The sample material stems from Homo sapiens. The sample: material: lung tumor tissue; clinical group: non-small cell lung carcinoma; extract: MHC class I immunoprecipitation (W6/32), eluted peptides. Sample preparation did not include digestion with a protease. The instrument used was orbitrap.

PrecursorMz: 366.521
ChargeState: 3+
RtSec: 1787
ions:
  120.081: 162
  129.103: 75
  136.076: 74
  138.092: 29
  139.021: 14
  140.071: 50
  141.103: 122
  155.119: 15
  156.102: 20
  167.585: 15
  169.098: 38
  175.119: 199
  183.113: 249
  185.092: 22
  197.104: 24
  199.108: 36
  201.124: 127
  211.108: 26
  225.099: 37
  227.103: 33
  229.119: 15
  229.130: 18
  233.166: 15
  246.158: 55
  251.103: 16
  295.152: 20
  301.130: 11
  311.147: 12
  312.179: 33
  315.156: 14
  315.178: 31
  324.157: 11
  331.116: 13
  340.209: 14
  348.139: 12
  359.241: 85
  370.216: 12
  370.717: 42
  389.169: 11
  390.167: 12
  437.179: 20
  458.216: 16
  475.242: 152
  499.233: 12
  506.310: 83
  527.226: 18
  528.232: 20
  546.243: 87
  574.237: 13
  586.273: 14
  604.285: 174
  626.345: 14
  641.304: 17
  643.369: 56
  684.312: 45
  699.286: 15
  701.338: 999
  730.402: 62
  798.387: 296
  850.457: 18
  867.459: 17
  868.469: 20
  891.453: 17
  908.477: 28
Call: ETHSHFLAR
Match confidence: 0.99
Chemical formula: C48H72N16O14 | Intensity explained: 19% | Bonds covered: 7 of 8 | From protein: Rho guanine nucleotide exchange factor 18 (ARHGEF18, Q6ZSZ5) | Residues: 500-508 | Protein's organism: Homo sapiens | Observed mass: 1096.541 Da
Labelled peaks: imm. F 120.081, y1 175.119, y2-NH3 229.130, y2 246.158, y3 359.241, b4-H2O 437.179, y4 506.310, b5-H2O 574.237, y5-NH3 626.345, y5 643.369, y6 730.402, y7 867.459
Probably mixed in: EVAPPEYHR, 3+, precursor 366.52. Ions: b2 229.119, y2 312.179, y3 475.242, y4 604.285, y5 701.338, y6 798.387